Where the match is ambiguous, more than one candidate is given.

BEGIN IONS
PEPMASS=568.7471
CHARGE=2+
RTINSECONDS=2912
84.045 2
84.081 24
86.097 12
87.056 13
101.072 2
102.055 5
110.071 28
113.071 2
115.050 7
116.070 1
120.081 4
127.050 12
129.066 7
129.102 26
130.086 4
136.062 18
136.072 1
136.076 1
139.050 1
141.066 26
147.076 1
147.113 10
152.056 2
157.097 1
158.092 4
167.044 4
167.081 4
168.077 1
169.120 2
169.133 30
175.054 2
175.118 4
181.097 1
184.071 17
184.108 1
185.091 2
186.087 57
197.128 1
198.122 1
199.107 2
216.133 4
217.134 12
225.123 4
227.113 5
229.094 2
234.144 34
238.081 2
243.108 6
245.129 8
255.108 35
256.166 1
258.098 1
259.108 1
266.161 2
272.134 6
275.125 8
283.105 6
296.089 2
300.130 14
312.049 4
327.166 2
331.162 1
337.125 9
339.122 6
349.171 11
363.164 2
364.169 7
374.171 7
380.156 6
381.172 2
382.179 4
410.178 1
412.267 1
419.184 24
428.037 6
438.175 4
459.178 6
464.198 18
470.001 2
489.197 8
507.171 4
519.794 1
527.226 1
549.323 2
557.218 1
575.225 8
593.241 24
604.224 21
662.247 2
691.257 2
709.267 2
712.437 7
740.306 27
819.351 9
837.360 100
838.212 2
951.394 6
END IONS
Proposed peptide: GGANPFEDDSK [confident]
Modified residues: none
Calculated monoisotopic mass: 1135.4782 Da
Error: +1.3 ppm
Intensity explained: 63%
Bond coverage: 9 of 10
Protein: Protein kinase C and casein kinase substrate in neurons protein 1 (PACSIN1, G7MRS0)
Protein positions: 376-386
Observed mass: 1135.480 Da
Cleavage: one end was not made by the enzyme
Marked peaks:
84.045,Imm-E-H2O
84.081,Imm-K-NH3
87.056,a2
101.072,int(GA-CO)
102.055,Imm-E
115.050,b2
120.081,Imm-F
129.066,int(GA)
129.102,y1-H2O
130.086,y1-NH3
147.113,y1
158.092,a3
168.077,b3-H2O
186.087,b3
216.133,y2-H2O
217.134,int(PF-CO)
234.144,y2
243.108,int(GAN)
245.129,int(PF)
272.134,a4
283.105,b4-NH3
300.130,b4
331.162,y3-H2O
349.171,y3
374.171,int(PFE)
380.156,b5-NH3
410.178,y7-H2O++
419.184,y7++
464.198,y4
489.197,int(PFED)
507.171,int(FEDD)
527.226,b6-NH3
575.225,y5-H2O
593.241,y5
604.224,int(PFEDD)
691.257,int(PFEDDS)
740.306,y6
819.351,y7-H2O
837.360,y7

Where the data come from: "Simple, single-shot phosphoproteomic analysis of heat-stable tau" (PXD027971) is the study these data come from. Species in the dataset: Macaca mulatta and Rattus norvegicus. Sample conditions: material: dorsolateral prefrontal cortex; time: 7 years of age; age group: young; extract: heat-stable fraction, TiO2 phosphopeptide enrichment. Proteins were digested with trypsin. The data come from Q Exactive.